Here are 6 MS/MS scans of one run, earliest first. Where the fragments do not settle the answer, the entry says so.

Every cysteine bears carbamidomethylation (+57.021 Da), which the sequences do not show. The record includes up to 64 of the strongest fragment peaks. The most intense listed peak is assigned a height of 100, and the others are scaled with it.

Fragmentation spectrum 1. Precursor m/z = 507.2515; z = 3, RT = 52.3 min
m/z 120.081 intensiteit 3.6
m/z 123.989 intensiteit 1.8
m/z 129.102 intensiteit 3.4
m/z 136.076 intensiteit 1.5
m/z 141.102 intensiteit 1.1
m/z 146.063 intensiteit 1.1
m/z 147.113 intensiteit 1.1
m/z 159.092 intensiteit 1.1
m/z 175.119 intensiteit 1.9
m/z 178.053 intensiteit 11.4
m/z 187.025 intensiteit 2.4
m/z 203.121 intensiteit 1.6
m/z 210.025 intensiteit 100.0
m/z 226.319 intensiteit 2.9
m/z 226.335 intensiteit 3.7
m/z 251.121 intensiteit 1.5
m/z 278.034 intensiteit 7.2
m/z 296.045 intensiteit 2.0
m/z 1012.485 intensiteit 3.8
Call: EGPPPAVDGMHVWK
P(correct): 60%
Other contenders: none of these, 40%
Assigned peaks: y1-H2O at 129.10; y1 at 147.11; W immonium at 159.09

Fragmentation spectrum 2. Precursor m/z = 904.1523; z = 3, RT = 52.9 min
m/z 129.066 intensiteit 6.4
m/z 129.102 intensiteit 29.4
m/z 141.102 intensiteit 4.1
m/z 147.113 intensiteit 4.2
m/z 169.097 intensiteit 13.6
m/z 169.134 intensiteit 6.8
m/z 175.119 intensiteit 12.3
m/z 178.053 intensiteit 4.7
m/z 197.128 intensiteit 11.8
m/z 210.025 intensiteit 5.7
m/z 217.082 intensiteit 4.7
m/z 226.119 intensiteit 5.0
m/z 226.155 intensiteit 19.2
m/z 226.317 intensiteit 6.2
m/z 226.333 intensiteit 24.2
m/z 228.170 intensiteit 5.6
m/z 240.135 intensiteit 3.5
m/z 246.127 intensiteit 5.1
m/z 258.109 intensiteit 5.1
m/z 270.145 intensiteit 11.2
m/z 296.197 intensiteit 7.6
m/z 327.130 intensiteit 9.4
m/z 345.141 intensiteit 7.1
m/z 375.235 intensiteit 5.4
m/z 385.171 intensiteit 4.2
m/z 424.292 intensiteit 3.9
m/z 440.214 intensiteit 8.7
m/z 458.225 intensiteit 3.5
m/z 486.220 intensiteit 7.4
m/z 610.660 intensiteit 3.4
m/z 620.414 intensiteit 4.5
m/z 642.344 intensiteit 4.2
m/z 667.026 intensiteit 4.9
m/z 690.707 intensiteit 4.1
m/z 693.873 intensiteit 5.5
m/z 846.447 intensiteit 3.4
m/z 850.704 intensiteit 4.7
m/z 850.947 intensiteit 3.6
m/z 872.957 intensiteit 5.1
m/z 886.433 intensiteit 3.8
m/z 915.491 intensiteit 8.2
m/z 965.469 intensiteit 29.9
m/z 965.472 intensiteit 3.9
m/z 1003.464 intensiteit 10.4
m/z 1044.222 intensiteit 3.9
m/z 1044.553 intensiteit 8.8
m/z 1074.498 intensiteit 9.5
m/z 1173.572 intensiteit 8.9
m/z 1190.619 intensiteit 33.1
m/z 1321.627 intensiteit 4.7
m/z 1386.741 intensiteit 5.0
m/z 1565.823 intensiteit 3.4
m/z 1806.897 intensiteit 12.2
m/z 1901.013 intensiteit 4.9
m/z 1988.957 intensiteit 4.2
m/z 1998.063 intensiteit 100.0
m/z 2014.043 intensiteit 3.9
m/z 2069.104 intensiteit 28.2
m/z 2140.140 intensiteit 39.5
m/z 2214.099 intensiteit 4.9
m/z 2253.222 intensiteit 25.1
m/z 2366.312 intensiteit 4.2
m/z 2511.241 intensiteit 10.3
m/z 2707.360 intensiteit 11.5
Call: GAESILAAPAPQQHQERPGAVAIGSVR
P(correct): 90%
Other contenders: n/a
Molecular formula: C116H192N38O37
Share of listed intensity explained: 41%
Cleavages seen: 10 of 26
Order taken from the database: G1-A2, P11-V26
Assigned peaks: b2 at 129.07; y1 at 175.12; int. PGA at 226.12; int. AAP at 240.14; b3 at 258.11; b4-H2O at 327.13; b4 at 345.14; b5-H2O at 440.21; b5 at 458.23; b7 at 642.34; y17^2 at 915.49; y18 at 1901.01; y19 at 1998.06; y20 at 2069.10; y21 at 2140.14; y22 at 2253.22; y23 at 2366.31

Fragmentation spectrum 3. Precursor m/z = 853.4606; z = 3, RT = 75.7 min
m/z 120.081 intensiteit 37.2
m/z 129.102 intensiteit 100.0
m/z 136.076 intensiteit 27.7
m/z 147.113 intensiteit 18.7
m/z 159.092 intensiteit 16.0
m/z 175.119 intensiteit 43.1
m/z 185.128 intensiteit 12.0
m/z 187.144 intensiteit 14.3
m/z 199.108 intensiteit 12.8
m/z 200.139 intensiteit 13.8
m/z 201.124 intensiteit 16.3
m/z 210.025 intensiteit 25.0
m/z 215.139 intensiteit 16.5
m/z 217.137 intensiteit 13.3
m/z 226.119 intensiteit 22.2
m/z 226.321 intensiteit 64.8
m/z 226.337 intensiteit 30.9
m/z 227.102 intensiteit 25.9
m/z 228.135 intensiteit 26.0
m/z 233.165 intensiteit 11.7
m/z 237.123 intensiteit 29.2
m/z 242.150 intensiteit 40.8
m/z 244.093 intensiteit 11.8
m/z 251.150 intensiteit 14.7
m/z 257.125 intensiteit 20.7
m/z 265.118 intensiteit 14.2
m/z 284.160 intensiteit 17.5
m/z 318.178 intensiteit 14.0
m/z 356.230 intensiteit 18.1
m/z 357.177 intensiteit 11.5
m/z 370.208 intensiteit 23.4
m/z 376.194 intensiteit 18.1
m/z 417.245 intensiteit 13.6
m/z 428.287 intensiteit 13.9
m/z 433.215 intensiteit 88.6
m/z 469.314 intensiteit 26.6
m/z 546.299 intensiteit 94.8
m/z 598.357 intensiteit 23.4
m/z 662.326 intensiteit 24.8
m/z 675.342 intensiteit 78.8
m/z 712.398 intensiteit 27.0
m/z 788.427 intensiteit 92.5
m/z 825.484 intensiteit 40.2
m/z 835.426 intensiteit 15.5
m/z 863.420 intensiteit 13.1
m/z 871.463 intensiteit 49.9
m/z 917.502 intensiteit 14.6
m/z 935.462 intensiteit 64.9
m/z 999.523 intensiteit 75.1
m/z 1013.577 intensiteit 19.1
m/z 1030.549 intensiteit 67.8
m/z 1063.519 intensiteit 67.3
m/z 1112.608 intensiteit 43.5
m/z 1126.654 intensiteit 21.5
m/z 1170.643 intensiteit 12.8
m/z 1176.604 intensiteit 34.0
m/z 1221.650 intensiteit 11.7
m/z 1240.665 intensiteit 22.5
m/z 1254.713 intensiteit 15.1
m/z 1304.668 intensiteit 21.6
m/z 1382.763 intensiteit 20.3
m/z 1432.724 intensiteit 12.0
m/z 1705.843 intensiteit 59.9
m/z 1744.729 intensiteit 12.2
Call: INKIENISTLQQLQM(ox)LELGSNR
P(correct): 99%
Other contenders: n/a
Molecular formula: C108H188N32O37S
Share of listed intensity explained: 60%
Cleavages seen: 17 of 21
Order taken from the database: I1-N2, S8-L10, S20-N21
Assigned peaks: y1 at 175.12; int. TL-CO at 187.14; a2 at 200.14; int. IS at 201.12; int. TL at 215.14; b2 at 228.14; int. LQ at 242.15; int. EN at 244.09; int. QQ at 257.13; b3 at 356.23; int. IEN at 357.18; int. LQQ at 370.21; y3 at 376.19; y4 at 433.22; b4 at 469.31; y5 at 546.30; b5 at 598.36; y6 at 675.34; b6 at 712.40; y7 at 788.43; b7 at 825.48; y8-CH4SO at 871.46; y8 at 935.46; y9-CH4SO at 999.52; y9 at 1063.52; y10-CH4SO at 1112.61; b10 at 1126.65; y10 at 1176.60; y11-CH4SO at 1240.67; b11 at 1254.71; y11 at 1304.67; b12 at 1382.76; y12 at 1432.72

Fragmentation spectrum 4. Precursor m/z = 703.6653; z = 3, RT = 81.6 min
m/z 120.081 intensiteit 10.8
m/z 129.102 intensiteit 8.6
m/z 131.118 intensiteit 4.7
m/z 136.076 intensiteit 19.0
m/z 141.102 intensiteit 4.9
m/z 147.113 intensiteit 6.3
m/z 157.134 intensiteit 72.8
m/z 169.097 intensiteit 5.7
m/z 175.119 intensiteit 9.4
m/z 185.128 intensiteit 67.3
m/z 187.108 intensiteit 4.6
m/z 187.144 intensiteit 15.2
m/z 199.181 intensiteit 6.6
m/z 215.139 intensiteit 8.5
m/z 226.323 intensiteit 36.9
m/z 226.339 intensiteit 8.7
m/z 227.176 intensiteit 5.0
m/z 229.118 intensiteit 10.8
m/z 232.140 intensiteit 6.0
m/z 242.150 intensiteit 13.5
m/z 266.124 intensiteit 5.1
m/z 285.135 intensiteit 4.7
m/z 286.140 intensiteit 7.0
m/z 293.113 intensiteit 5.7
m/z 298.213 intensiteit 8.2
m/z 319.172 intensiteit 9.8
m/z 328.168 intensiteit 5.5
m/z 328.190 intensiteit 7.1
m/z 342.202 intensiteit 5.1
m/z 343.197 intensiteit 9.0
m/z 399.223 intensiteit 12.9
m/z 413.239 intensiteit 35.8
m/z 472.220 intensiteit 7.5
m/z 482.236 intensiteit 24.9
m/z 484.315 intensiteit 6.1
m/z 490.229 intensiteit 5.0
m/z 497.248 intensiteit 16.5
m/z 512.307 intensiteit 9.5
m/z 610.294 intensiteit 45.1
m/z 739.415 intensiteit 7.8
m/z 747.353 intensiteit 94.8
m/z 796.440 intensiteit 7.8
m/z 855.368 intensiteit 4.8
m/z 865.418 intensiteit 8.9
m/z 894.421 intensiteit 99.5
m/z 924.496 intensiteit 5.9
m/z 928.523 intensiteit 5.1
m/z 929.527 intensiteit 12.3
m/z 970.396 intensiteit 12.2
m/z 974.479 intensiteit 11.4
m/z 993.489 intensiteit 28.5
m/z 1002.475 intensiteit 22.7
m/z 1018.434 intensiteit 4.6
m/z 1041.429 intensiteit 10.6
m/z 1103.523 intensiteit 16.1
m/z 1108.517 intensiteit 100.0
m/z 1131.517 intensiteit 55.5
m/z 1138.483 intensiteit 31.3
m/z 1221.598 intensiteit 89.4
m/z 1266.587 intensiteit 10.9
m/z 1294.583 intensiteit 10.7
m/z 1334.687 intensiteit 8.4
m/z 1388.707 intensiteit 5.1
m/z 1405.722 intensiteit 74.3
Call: LQMPVLGMTPADDFCQGTK
P(correct): 90%
Other contenders: n/a
Molecular formula: C90H145N23O29S3
Share of listed intensity explained: 8%
Cleavages seen: 7 of 18
Order taken from the database: L1-Q2, M3-G7, M8-T9, D13-T18
Assigned peaks: F immonium at 120.08; y1-H2O at 129.10; y1 at 147.11; b2 at 242.15; b7 at 739.42; y7 at 855.37; y8 at 970.40; y9 at 1041.43; y10 at 1138.48

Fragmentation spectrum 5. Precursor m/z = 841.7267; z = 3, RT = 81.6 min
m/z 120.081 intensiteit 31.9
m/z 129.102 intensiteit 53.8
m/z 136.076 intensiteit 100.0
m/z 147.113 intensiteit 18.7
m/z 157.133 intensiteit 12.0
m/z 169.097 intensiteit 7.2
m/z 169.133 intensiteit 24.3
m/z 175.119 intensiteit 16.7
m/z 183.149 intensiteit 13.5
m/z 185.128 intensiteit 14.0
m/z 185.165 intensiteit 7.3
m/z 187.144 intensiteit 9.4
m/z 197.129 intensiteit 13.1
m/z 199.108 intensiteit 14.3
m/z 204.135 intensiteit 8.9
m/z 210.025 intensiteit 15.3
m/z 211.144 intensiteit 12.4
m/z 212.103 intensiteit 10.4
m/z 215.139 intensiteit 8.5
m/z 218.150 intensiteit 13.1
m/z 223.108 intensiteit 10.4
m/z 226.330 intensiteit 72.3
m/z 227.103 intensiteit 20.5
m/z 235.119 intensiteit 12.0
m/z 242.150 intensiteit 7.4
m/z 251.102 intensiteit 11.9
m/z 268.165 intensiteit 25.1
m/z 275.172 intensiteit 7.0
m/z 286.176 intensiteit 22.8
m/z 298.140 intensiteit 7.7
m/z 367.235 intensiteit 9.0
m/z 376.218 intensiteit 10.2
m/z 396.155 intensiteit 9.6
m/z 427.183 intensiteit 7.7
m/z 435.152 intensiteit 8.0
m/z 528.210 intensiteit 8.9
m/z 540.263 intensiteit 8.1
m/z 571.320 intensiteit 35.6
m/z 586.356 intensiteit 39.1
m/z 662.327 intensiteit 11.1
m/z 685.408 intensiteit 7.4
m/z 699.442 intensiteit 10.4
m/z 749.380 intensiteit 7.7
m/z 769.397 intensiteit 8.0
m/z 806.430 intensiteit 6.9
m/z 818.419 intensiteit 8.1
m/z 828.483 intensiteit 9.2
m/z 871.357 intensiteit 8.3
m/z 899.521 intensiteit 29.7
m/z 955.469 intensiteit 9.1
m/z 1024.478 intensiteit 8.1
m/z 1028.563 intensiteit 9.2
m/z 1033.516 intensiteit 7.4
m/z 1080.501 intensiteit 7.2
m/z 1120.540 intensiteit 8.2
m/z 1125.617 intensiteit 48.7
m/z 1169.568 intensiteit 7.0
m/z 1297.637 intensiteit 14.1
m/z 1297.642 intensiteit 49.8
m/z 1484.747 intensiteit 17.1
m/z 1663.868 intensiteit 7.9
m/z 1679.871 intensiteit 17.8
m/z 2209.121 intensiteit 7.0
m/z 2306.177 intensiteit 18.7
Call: YSYNPFDGPNENPEAELPLTAGK
P(correct): 99%
Other contenders: n/a
Molecular formula: C113H163N27O39
Share of listed intensity explained: 45%
Cleavages seen: 12 of 22
Order taken from the database: Y1-S2, Y3-N4, P5-N12, P18-L19
Assigned peaks: F immonium at 120.08; y1-H2O at 129.10; Y immonium at 136.08; y1 at 147.11; y2 at 204.14; a2 at 223.11; b2 at 251.10; int. LTA-H2O at 268.17; y3 at 275.17; int. LTA at 286.18; int. PEA at 298.14; y4 at 376.22; b3-H2O at 396.16; int. PEAE at 427.18; b4 at 528.21; int. PEAEL at 540.26; y6 at 586.36; y7 at 699.44; y8 at 828.48; y9 at 899.52; y10 at 1028.56; y11 at 1125.62

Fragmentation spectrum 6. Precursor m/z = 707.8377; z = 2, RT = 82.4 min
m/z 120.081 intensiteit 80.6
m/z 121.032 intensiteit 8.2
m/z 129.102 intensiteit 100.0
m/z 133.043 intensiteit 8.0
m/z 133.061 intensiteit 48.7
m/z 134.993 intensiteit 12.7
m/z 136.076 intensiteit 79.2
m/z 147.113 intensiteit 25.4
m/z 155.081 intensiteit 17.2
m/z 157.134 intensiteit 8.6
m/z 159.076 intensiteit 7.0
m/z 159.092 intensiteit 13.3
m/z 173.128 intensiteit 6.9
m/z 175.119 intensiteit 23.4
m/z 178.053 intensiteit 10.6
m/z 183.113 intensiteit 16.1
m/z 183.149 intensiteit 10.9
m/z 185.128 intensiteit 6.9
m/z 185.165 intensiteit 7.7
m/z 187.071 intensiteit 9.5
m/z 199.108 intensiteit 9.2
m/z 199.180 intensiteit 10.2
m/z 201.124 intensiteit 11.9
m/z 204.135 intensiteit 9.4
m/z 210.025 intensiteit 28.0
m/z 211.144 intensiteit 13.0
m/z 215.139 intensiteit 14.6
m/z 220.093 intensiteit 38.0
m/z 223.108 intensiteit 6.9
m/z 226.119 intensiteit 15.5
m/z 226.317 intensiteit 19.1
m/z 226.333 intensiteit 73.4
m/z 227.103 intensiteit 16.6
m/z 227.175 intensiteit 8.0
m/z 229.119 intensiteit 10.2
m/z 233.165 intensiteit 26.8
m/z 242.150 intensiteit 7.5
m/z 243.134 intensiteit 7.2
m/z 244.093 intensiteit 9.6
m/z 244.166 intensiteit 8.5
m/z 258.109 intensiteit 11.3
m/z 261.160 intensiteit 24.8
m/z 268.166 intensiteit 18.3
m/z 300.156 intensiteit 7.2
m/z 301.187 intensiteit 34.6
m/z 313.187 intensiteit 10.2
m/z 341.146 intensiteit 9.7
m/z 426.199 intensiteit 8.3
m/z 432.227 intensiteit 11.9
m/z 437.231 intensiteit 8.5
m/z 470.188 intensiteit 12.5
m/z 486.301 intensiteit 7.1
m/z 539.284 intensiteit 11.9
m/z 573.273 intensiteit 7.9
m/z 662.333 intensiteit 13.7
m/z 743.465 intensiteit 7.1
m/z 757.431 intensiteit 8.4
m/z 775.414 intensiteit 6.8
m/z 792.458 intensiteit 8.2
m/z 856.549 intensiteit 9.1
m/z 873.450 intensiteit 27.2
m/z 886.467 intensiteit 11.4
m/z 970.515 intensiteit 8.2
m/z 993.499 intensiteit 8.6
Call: LFMAQALQEYSN
P(correct): 90%
Other contenders: n/a
Molecular formula: C63H95N15O20S
Share of listed intensity explained: 29%
Cleavages seen: 5 of 11
Order taken from the database: L1-F2, M3-A6, Q8-Y10
Assigned peaks: F immonium at 120.08; y1 at 133.06; Y immonium at 136.08; y2 at 220.09; a2 at 233.17; b2 at 261.16; int. QAL at 313.19; b6 at 662.33; b7 at 775.41

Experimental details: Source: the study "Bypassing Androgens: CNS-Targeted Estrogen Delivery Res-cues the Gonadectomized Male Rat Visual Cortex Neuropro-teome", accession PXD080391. Sample origin: Rattus norvegicus. The study asks how androgen deprivation by orchiectomy changes the visual cortex proteome of male Brown Norway rats. It also tests whether brain-targeted estradiol delivery from DHED prodrug eye drops reverses these changes. The discovery comparison is intact (naive) versus orchiectomized rats, n=5 each; a second set compares orchiectomized rats given DHED or vehicle eye drops for 21 days. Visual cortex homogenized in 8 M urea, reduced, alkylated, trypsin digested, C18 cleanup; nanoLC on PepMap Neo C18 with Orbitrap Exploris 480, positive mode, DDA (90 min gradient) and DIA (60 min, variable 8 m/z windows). The sample: strain: Brown Norway; material: visual cortex. Digestion protease: trypsin. Measured on Orbitrap Exploris 480.